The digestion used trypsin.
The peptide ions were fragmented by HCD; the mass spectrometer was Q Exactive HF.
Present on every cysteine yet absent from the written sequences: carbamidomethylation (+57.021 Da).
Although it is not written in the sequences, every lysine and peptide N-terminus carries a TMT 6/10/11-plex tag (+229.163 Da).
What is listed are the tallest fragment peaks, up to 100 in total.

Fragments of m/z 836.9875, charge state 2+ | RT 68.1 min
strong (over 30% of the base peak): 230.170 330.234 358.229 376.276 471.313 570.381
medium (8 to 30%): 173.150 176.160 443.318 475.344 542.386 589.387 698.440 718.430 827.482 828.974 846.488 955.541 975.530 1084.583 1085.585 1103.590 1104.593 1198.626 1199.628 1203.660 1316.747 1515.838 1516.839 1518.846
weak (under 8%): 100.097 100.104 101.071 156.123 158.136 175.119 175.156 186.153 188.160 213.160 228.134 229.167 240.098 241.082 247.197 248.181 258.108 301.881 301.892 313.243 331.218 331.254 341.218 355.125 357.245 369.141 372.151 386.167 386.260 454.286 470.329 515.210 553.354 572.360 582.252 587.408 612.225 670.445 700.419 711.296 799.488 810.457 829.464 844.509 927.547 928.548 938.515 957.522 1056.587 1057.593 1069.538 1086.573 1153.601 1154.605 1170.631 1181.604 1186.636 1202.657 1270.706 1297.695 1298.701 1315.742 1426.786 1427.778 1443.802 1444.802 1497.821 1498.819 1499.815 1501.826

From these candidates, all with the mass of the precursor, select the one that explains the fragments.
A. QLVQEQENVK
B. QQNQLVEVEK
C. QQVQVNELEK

Select A (QLVQEQENVK). Matching the b and y ions to the spectrum gives 18 for A, 4 for B and 4 for C.

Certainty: confident
Marked peaks:
tag ion	230.17
b1	358.23
b2	471.31
y1	376.28
b3	570.38
a1	330.23
b4	698.44
y3	589.39
b5	827.48
y2	475.34
a2	443.32
y7 isotope	1104.59
y4	718.43
b8 isotope	1199.63
y6	975.53
y5	846.49
y7-H2O	1085.59
y8 isotope	1203.66
y7	1103.59
b7	1084.58
b8	1198.63
a3	542.39
y9 isotope	1316.75
b6	955.54
y5-NH3	829.46
y8	1202.66
QE internal	258.11
a5	799.49
y9	1315.74
a4	670.45
QE-H2O internal	240.10
imm. Q	101.07
y3-NH3	572.36
a7 isotope	1057.59
b9	1297.70
y4-H2O	700.42
a7	1056.59
y6-H2O	957.52
a6	927.55
b8-NH3	1181.60
QEQ internal	386.17
VQ internal	228.13
LVQ internal	341.22
a8	1170.63
QEQE internal	515.21
LV internal	213.16
QEN internal	372.15
b2-NH3	454.29
b6-NH3	938.52
b5-NH3	810.46
b3-NH3	553.35